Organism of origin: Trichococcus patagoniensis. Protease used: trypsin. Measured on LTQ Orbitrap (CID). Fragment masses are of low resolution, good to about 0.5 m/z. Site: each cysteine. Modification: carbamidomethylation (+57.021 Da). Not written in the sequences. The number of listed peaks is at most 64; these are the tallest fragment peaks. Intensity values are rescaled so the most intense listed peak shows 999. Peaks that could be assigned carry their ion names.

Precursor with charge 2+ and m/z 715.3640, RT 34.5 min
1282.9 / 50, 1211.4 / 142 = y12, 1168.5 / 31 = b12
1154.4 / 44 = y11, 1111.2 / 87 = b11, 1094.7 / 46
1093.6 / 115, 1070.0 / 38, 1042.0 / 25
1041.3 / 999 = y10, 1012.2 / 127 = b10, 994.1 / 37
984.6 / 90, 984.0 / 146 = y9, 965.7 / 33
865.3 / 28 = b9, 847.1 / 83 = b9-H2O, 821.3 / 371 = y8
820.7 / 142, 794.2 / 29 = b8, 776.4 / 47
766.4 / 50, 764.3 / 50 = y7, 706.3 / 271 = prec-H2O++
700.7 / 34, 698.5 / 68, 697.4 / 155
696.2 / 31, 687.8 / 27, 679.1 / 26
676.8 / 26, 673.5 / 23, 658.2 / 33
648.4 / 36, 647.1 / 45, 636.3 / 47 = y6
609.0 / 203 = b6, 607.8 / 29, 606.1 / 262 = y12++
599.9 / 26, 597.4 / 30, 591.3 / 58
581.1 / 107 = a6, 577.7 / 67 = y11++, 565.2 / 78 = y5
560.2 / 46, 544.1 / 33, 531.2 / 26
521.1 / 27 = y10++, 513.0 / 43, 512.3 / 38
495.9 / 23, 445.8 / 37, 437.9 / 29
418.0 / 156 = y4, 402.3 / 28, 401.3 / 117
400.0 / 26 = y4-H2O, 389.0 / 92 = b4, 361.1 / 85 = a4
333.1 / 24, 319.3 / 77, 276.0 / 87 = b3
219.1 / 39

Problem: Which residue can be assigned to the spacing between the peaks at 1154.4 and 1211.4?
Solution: Gap of 57.0 observed, consistent with residue mass 57.0 for glycine (G).

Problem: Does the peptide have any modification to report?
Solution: Modifications to report: none.

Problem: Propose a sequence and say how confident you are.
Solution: FAGIGYGQAFVGDK (confident, 99%)

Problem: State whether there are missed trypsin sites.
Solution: Missed sites: 0.

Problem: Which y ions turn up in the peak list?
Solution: y4, y5, y6, y7, y8, y9, y10, y11 and y12.

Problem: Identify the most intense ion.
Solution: The ion observed at m/z 1041.3 is y10. It represents the last 10 residues (GYGQAFVGDK), charge 1+.